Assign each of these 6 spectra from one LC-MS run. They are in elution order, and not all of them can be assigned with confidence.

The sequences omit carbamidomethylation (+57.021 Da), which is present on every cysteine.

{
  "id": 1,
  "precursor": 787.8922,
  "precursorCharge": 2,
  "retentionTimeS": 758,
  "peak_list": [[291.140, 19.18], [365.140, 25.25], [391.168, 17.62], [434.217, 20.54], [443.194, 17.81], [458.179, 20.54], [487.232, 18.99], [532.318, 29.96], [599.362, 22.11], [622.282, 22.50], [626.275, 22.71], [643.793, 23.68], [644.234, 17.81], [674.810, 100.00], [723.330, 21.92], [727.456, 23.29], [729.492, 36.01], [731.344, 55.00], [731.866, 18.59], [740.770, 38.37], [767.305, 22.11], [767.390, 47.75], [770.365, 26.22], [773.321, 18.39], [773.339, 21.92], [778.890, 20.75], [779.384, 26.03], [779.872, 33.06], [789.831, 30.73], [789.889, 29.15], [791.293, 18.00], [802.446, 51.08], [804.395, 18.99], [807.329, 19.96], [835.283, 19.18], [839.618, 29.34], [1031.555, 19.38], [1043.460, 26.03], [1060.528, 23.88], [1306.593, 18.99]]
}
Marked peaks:
773.34: y7
1043.46: y10 +QAA
626.28: y12(2+) +AH
674.81: y13(2+) +P
731.34: y14(2+) +I
532.32: b5
802.45: b8 +QAA
778.89: parent-18(2+)
779.38: parent-17(2+)
Possible peptides:
1. LIPAHQAADLSSNTH [0.50]

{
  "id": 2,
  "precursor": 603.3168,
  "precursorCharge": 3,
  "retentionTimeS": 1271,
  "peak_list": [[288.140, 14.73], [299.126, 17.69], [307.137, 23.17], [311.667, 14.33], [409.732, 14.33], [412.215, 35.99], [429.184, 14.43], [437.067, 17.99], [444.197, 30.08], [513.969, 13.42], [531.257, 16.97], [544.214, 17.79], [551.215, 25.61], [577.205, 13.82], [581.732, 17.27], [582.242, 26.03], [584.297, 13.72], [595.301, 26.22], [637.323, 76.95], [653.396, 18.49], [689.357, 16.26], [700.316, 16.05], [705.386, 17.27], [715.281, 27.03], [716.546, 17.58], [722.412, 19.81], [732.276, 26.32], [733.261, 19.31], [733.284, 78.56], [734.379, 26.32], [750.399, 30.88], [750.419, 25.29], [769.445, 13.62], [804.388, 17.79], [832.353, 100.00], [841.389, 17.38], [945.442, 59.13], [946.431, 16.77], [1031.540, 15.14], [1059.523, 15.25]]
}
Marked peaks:
307.14: y2 +CK
444.20: y3 +H
733.28: y6 +SSD
832.35: y7 +V
945.44: y8 +L
637.32: b6
750.40: b7 +I
715.28: y6-18
722.41: a7
412.22: PSNI internal
Possible peptides:
1. N[Ammonia-loss]LKPSNIILVSSDHCK [0.20]
2. NLKPSN[Ammonia-loss]IILVSSDHCK [0.20]

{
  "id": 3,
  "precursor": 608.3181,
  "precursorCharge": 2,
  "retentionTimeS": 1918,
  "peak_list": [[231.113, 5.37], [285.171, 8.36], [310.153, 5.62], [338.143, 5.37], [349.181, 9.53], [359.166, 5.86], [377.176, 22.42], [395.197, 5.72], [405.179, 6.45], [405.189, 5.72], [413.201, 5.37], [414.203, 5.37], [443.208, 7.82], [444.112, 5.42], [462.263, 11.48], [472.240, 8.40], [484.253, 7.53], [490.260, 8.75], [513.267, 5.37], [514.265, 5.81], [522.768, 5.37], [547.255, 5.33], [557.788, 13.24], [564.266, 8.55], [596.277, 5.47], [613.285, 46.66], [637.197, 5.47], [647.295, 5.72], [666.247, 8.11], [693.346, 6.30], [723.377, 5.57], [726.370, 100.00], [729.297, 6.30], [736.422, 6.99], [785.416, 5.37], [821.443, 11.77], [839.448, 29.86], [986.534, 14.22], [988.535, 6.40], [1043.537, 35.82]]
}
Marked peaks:
413.20: y3 +EHK
484.25: y4 +A
613.29: y5 +E
726.37: y6 +I
839.45: y7 +I
1043.54: y9 +GF
557.79: y10(2+) +A
377.18: b4
490.26: b5 +I
395.20: y3-18
821.44: y7-18
513.27: y9-18(2+)
359.17: b4-18
472.24: b5-18
785.42: b8-18
349.18: a4
462.26: a5
338.14: AEH internal
443.21: IEAE internal
Possible peptides:
1. TAGFIIEAEHK [0.99]
PTMs: none | Termini: one end was not made by the enzyme | Stretches of unproven order: G3-F4, E9-K11

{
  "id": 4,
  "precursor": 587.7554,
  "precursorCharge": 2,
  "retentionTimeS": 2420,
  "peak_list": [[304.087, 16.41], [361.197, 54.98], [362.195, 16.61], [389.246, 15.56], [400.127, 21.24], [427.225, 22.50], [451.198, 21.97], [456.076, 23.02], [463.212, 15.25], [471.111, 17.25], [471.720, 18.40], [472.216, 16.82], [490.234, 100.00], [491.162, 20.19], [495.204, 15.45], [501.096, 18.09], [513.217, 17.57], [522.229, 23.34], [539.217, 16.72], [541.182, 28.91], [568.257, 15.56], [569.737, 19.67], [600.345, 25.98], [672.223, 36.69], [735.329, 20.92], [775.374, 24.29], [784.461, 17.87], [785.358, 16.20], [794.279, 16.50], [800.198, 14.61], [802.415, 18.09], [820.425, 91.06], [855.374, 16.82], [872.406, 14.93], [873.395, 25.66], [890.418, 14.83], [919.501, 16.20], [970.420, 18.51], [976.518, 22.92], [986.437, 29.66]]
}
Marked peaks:
361.20: y2 +WR
490.23: y3 +E
775.37: y5 +WV
872.41: y6 +N[Ammonia-loss]
986.44: y7 +N
400.13: b4
855.37: y6-17
Possible peptides:
1. GMNN[Ammonia-loss]WVEWR [0.65]

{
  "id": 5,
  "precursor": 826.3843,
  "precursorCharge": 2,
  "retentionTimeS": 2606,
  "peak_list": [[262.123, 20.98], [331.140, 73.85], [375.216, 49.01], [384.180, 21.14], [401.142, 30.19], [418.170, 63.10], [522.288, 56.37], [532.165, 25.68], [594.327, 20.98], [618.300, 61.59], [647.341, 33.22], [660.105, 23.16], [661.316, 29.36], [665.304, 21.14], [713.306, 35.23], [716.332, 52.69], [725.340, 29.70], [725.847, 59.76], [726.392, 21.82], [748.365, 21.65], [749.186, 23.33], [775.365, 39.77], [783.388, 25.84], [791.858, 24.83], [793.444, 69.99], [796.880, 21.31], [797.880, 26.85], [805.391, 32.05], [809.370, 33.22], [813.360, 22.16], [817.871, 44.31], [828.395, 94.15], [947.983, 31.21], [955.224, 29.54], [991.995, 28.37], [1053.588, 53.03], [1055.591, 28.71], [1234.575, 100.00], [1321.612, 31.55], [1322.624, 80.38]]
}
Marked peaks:
375.22: y3 +LDK
522.29: y4 +F
793.44: y7 +SLA
1234.58: y11
1321.61: y12 +S
661.32: y12(2+)
725.34: y13(2+) +Q
331.14: b3 +AMQ
418.17: b4 +S
716.33: y13-18(2+)
401.14: b4-17
817.87: parent-17(2+)
Possible peptides:
1. AMQSPNDDSLAFLDK [0.75]

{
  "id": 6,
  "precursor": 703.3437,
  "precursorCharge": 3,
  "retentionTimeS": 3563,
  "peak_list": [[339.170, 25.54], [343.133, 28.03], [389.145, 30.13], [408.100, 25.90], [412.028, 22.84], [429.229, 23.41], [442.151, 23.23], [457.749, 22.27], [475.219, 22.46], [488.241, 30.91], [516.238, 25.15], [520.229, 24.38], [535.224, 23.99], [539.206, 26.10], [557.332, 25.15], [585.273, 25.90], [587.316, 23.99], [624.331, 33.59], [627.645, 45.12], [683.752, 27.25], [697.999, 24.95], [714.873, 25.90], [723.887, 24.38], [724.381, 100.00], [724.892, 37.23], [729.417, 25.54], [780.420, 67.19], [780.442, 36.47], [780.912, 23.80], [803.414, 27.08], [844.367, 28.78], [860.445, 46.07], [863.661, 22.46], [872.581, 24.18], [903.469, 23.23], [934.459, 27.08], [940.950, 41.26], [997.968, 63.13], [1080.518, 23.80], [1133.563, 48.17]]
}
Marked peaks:
488.24: y4
729.42: y6 +LK
903.47: y8 +SS
1133.56: y10 +TE
723.89: y13(2+) +SLL
780.42: y14(2+) +I
860.45: y15(2+) +C
997.97: y17(2+) +DC
389.15: b3 +LDC
714.87: y13-18(2+)
844.37: b7-18
Possible peptides:
1. LDCCISLLTESSLKPTDR [0.90]
PTMs: only the fixed ones | Termini: one end was not made by the enzyme | Stretches of unproven order: D2-C3, S6-L8, T9-E10, L13-K14, P15-R18

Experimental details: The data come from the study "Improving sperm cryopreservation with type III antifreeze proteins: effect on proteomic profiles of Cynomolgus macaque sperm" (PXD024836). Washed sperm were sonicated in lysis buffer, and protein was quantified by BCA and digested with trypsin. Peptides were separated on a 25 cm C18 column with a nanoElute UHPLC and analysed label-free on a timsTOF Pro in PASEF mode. Digestion enzyme: trypsin. Note that the instrument was timsTOF Pro.